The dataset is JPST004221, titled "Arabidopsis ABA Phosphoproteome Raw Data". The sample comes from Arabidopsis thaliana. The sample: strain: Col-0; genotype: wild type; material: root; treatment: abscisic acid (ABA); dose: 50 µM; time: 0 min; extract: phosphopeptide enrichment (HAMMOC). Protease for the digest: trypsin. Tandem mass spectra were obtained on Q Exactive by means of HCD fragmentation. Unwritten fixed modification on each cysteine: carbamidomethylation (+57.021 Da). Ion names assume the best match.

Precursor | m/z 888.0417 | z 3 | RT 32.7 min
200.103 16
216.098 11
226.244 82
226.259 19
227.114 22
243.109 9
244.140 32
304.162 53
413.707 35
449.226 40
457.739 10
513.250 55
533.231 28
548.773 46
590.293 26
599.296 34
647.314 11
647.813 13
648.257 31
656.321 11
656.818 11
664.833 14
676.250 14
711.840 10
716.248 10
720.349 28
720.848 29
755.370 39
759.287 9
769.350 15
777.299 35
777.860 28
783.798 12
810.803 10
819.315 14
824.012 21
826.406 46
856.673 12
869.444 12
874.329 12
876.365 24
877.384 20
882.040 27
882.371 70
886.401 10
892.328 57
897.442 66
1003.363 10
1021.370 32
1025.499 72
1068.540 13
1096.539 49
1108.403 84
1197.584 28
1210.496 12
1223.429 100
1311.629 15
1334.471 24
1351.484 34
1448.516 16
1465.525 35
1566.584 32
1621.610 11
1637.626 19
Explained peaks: y2 304.162, y4 533.231, y5 648.257, y6 777.299, y7 892.328, y8 1021.370, y9 1108.403, y10 1223.429, y11 1351.484, y11^2+ 676.250, y12 1465.525, y13 1566.584, y13^2+ 783.798, y14 1637.626, y14^2+ 819.315, b2 244.140, b7 755.370, b8 826.406, b8^2+ 413.707, b9 897.442, b9^2+ 449.226, b10 1025.499, b11 1096.539, b11^2+ 548.773, b12 1197.584, b12^2+ 599.296, b13 1311.629, b13^2+ 656.321, b14^2+ 720.349, b15^2+ 777.860, y6-H2O 759.287, y8-H2O 1003.363, y11-NH3 1334.471, y12-NH3 1448.516, y14-NH3^2+ 810.803, b2-NH3 227.114, b12-H2O^2+ 590.293, b13-H2O^2+ 647.314, b14-NH3^2+ 711.840, b15-NH3^2+ 769.350, b17-NH3^2+ 877.384, a9 869.444, a11 1068.540, precursor-H2O^3+ 882.040, precursor-NH3^3+ 882.371, AQ internal 200.103, TN internal 216.098, NQ internal 243.109, b13-H2O^2+ isotope 647.813, b13^2+ isotope 656.818, b14^2+ isotope 720.848
Interpretation: SRPGDLEAAQATNQDSEDEDNDER (prob. 99%)
Molecular formula: C102H160N34O50; Theoretical neutral mass: 2661.1023 Da; Precursor mass error: +0.4 ppm; Matched intensity: 84%; Bond coverage: 16 of 23; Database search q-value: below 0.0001; Measured neutral mass: 2661.103 Da; Residues the ladder does not order: S1-R2, P3-E7, N21-D22, E23-R24